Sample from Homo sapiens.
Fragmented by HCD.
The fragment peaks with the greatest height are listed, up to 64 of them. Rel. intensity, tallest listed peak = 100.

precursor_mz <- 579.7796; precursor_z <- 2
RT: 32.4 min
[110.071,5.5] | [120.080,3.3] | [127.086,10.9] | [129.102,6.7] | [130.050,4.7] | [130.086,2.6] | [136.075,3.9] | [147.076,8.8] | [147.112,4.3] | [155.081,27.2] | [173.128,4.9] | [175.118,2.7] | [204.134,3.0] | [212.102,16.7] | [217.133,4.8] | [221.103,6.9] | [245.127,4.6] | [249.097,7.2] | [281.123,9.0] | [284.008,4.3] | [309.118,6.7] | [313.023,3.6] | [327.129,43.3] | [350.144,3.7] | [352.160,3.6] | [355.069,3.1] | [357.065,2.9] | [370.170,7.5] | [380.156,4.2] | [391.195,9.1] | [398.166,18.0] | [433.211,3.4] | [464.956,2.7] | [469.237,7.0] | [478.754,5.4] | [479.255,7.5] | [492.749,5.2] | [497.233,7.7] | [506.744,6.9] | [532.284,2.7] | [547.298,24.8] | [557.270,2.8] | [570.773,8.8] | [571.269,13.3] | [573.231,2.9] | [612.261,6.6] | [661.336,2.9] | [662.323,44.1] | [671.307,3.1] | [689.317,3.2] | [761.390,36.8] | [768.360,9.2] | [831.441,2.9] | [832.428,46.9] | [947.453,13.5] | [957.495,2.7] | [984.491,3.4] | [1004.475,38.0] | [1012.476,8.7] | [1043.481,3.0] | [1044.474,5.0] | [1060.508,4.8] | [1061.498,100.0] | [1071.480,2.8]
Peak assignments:
120.080	imm F
127.086	a2+
130.050	y1-NH3+
147.076	y1+
155.081	b2+
212.102	b3+
217.133	int(PF-CO)
245.127	int(PF)
309.118	b4-H2O+
327.129	b4+
370.170	a5+
380.156	b5-H2O+
391.195	y3+
398.166	b5+
433.211	b9++
469.237	a6+
497.233	b6+
506.744	b10++
547.298	y4+
570.773	parent-H2O++
571.269	parent-NH3++
612.261	b7+
662.323	y5+
761.390	y6+
768.360	b8+
832.428	y7+
947.453	y8+
984.491	a10+
1004.475	y9+
1012.476	b10+
1043.481	y10-H2O+
1044.474	y10-NH3+
1061.498	y10+
Likeliest peptide: PGGDAVDRPFQ
Match confidence: 0.99
Could also be: none in contention
Elemental formula: C50H75N15O17
Theoretical neutral mass: 1157.5465 Da
Bonds covered: 10 of 10
Protein match: DNA-binding protein REPIN1 (REPIN1, Q9BWE0)
Residues whose order the peaks leave open: none